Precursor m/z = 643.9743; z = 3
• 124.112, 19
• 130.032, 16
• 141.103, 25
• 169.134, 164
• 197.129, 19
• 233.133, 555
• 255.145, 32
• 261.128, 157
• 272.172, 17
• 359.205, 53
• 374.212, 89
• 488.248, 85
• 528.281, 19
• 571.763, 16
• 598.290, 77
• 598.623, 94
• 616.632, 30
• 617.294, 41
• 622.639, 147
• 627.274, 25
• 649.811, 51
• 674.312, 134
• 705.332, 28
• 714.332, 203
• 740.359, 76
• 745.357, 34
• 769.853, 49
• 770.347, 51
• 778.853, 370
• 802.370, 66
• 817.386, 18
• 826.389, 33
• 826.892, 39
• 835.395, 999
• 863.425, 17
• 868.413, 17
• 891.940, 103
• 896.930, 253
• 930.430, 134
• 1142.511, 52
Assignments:
mz,ion
272.17,y2 +PR
359.21,y3 +S
488.25,y4 +E
617.29,y5 +E
674.31,y6 +G
745.36,y7 +A
802.37,y8 +G
930.43,y10 +GA
1142.51,y12 +PD
571.76,y12²⁺
649.81,y13²⁺ +R
714.33,y14²⁺ +E
778.85,y15²⁺ +E
835.40,y16²⁺ +L
891.94,y17²⁺ +I
261.13,b2 +M[+15.9949]I
374.21,b3 +L
255.15,y2-NH3
705.33,y14-H2O²⁺
769.85,y15-H2O²⁺
770.35,y15-NH3²⁺
826.39,y16-H2O²⁺
197.13,b2-CH4SO
233.13,a2
622.64,precursor-CH4SO³⁺
528.28,internal LEER
826.89,y16-H2O²⁺ 13C
Suggested sequence: M[+15.9949]ILEERPDGAGAGEESPR (0.99)
Modifications: oxidation on M1 | Molecular formula: C78H128N24O31S | Theoretical neutral mass: 1928.8898 Da | Error: +5.8 ppm | Share of listed intensity explained: 81% | Bonds covered: 14 of 17 | Protein: Rhophilin-1 (RHPN1, Q8TCX5) | Location: 1-18 | Species: Homo sapiens | Stretches of unproven order: P7-D8, G9-A10, P17-R18

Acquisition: The sample was sourced from Homo sapiens. Digestion of the proteins employed trypsin. Peptides were fragmented with HCD.